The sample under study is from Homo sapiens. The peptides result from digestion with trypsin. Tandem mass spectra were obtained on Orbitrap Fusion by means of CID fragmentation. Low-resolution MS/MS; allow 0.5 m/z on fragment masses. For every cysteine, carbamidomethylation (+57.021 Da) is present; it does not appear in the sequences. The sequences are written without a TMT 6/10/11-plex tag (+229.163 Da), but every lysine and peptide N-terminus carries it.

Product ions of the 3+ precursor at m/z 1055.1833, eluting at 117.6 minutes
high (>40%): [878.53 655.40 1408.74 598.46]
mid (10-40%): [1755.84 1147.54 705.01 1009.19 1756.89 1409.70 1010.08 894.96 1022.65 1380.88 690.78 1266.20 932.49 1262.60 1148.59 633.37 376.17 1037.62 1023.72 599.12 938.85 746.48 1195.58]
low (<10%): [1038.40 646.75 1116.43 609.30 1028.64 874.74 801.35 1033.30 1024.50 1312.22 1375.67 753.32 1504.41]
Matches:
1) RGSTASQYDNVPGPELDSGASVEEALER: 90%
Modifications: only the fixed ones
Chemical formula: C129[13C]4H212N37[15N]O51
Backbone bonds with an ion: 9 of 27
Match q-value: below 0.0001
Measured neutral mass: 3162.528 Da
Ions assigned: [(746.48, "y6"), (932.49, "y8"), (1147.54, "y11"), (1262.60, "y12"), (1375.67, "y13"), (801.35, "y15++"), (1755.84, "y17"), (878.53, "y17++"), (1195.58, "b9"), (598.46, "b9++"), (655.40, "b10++"), (1408.74, "b11"), (705.01, "b11++"), (894.96, "b15++"), (1009.19, "b17++"), (1116.43, "b20++"), (1380.88, "y27-H2O++"), (753.32, "y14++ or b12++"), (1148.59, "y11 M+1"), (1409.70, "b11 M+1"), (1756.89, "y17 M+1")]